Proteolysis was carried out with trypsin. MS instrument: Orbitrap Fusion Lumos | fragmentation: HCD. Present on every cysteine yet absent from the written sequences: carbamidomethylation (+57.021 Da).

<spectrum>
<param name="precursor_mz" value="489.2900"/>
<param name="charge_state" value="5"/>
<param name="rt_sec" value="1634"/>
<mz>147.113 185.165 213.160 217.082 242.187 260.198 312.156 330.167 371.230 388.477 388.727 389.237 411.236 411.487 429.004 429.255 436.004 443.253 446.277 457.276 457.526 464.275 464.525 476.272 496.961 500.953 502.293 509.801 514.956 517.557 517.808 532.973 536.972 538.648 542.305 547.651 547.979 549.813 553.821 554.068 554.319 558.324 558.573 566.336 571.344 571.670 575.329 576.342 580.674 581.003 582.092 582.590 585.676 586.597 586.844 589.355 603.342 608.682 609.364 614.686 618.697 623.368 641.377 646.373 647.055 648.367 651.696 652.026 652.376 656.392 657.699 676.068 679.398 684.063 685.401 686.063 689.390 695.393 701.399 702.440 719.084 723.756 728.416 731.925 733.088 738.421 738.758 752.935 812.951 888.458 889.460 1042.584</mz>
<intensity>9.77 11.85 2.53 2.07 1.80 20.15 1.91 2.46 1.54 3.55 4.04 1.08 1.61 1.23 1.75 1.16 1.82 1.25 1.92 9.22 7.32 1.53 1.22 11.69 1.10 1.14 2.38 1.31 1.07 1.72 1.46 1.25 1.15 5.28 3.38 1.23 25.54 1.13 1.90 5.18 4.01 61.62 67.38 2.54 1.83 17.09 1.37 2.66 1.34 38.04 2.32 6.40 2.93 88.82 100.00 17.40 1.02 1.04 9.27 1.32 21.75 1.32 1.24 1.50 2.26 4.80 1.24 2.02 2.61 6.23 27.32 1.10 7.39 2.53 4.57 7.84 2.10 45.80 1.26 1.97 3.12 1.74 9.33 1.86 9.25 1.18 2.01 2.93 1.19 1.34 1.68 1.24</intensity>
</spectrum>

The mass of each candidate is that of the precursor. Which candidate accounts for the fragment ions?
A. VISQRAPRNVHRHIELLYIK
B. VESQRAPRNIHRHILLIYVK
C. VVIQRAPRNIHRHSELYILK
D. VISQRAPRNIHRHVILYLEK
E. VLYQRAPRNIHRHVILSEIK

Choose E, VLYQRAPRNIHRHVILSEIK. b and y ions with a match: 5 for A, 3 for B, 5 for C, 4 for D and 18 for E.

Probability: 99%
Peak labels: y1 (147.113) | a2 (185.165) | b2 (213.160) | y2-H2O (242.187) | y2 (260.198) | internal-LSE-H2O (312.156) | internal-LSE (330.167) | y3-H2O (371.230) | y3 (389.237) | internal-ILSE (443.253) | y4 (476.272) | b12³⁺ (502.293) | b13³⁺ (547.979) | b9²⁺ (549.813) | y14³⁺ (571.344) | b14³⁺ (581.003) | y5 (589.355) | b15³⁺ (618.697) | y16³⁺ (647.055) | b16³⁺ (656.392) | b17³⁺ (685.401) | y6 (702.440) | b18³⁺ (728.416) | b12²⁺ (752.935) | b13-NH3²⁺ (812.951)